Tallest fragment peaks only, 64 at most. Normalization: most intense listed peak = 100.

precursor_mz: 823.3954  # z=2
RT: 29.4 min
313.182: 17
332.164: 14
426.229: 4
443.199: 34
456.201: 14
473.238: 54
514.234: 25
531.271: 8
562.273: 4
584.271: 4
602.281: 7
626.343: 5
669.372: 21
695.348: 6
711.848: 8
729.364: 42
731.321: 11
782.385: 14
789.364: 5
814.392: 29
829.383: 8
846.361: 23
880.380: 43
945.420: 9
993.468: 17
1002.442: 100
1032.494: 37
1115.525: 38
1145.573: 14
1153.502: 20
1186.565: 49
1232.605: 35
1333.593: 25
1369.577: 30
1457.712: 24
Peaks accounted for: 473.238 -> y4; 602.281 -> y5 +E; 731.321 -> y6 +E; 945.420 -> y8 +VD; 1002.442 -> y9 +G; 1115.525 -> y10 +I; 1186.565 -> y11 +A; 1333.593 -> y12 +M[Oxidation]; 584.271 -> y5-H2O; 443.199 -> b4-NH3; 514.234 -> b5-NH3; 814.392 -> precursor-H2O^2; 332.164 -> int. AIM[Oxidation]
Proposed peptides:
1. QAIM[Oxidation]AIGVDEEPDNK (0.99)
Formula: C68H112N18O27S
Monoisotopic mass: 1644.7665 Da
Mass error: +5.9 ppm
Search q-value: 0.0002
Source protein: D-3-phosphoglycerate dehydrogenase 2, chloroplastic (PGDH2, O04130)
Location: 591-605
Organism: Arabidopsis thaliana
Neutral mass: 1644.776 Da
Residues whose order the peaks leave open: Q1-I3, V8-D9, P12-K15

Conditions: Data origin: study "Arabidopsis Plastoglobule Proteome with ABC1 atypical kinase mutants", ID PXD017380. The sample was prepared from Arabidopsis thaliana. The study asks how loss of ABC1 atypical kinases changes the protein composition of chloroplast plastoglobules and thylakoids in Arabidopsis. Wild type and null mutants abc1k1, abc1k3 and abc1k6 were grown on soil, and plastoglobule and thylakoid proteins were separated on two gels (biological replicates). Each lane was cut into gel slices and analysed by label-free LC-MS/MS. Enzymatic digestion was performed using trypsin. Instrument for these spectra: Q Exactive.